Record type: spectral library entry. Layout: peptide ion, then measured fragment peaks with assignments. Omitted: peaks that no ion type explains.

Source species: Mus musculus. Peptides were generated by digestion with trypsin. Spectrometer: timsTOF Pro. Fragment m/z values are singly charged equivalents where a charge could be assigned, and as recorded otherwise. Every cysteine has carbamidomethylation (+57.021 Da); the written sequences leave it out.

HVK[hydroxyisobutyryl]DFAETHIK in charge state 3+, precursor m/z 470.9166
217.131, 134 <b3-H2O++>
226.139, 152 <b3++>
349.695, 186 <y6++>
397.254, 161 <y3+>
423.228, 143 <y7++>
451.261, 199 <b3+>
498.301, 285 <y4+>
548.285, 293 <b4-H2O+>
566.292, 2456 <b4+>
609.333, 160 <y5-H2O+>
627.345, 2937 <y5+>
637.332, 188 <y10++>
698.380, 1455 <y6+>
713.362, 2284 <b5+>
766.389, 160 <b6-H2O+>
784.397, 964 <b6+>
845.454, 250 <y7+>
960.483, 135 <y8+>
1410.736, 10000 <p+>
Estimated probability: 90%

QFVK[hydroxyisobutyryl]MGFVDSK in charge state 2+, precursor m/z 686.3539
349.166, 851 <y3+>
357.192, 611 <b3-H2O+>
375.202, 1287 <b3+>
430.227, 921 <y4-H2O+>
448.244, 1315 <y4+>
499.256, 1247 <y8++>
572.310, 5961 <b4-NH3+>
589.332, 778 <b4+>
634.317, 962 <y6-H2O+>
652.328, 6589 <y6+>
783.370, 10000 <y7+>
997.503, 2907 <y8+>
1096.572, 6036 <y9+>
1120.549, 1231 <b9-H2O+>
Estimated probability: 90%

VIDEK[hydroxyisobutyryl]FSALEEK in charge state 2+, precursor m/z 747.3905
213.160, 192 <b2+>
387.185, 181 <y3-H2O+>
405.203, 199 <y3+>
457.228, 353 <b4+>
572.296, 133 <y5-NH3+>
589.325, 370 <y5+>
653.347, 174 <b5-H2O+>
671.367, 137 <b5+>
676.348, 724 <y6+>
823.420, 1709 <y7+>
1037.555, 710 <y8+>
1089.588, 196 <b9+>
1166.586, 643 <y9+>
1264.599, 149 <y10-NH3+>
1281.620, 1449 <y10+>
1394.702, 382 <y11+>
1493.771, 10000 <p+>
Estimated probability: 90%